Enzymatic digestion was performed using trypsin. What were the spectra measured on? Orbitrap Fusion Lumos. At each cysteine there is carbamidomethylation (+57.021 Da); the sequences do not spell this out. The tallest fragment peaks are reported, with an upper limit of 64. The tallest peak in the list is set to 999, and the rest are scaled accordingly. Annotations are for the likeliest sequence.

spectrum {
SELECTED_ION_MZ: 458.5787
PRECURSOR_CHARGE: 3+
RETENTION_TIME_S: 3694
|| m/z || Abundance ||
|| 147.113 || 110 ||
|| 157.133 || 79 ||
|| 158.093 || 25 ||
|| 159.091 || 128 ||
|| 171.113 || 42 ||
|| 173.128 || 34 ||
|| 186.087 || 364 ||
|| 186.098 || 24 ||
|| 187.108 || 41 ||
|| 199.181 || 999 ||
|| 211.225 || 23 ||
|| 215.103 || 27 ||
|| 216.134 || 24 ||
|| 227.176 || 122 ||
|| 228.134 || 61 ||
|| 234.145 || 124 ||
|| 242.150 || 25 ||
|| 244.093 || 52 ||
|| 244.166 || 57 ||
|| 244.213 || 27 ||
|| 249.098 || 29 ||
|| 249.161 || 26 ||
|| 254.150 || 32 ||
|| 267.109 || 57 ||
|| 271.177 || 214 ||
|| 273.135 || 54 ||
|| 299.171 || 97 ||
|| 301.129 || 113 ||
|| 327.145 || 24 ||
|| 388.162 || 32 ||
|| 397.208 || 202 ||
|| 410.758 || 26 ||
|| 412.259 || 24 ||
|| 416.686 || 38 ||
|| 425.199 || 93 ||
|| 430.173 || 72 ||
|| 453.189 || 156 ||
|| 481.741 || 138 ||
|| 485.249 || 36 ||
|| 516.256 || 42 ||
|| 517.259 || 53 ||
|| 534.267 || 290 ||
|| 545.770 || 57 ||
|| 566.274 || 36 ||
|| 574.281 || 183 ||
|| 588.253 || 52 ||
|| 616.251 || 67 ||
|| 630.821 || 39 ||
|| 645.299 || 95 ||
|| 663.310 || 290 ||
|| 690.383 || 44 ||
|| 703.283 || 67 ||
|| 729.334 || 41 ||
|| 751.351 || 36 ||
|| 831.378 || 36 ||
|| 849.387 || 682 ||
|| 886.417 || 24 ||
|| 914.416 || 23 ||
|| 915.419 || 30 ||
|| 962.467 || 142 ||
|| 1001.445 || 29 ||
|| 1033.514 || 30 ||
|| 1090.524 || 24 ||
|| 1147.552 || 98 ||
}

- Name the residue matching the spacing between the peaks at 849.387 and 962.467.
  The gap amounts to 113.080; the matching residue is leucine or isoleucine (L/I) at residue mass 113.084.

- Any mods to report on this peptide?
  No.

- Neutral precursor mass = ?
  Subtract 1.00728 from the m/z and multiply the result by 3: 1372.714 Da.

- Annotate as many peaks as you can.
  199.181  a2
849.387  y6
186.087  internal GGA
534.267  y4
663.310  y5
397.208  y3
574.281  y10(2+)
453.189  internal WEH
962.467  y7
481.741  y7(2+)
159.091  imm. W
234.145  y2
227.176  b2
301.129  internal HY
147.113  y1
1147.552  y10
299.171  internal IGGA
645.299  y5-H2O
425.199  y6(2+)
430.173  internal EHY
616.251  internal WEHY
228.134  internal IGG
267.109  internal EH
545.770  y9(2+)
273.135  internal HY-CO
517.259  y8(2+)
516.256  y4-H2O
171.113  internal IG
630.821  y11(2+)
416.686  y6-NH3(2+)
566.274  internal LWEH
831.378  y6-H2O
388.162  internal HYS
1033.514  y8
249.098  internal EH-H2O
242.150  internal GAL
412.259  b5
1090.524  y9
216.134  y2-H2O

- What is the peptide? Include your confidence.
  LIGGALWEHYSK (confidence 0.99)

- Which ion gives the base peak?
  Peak m/z 199.181 -> a2: the first 2 residues (LI), charge 1+, minus CO.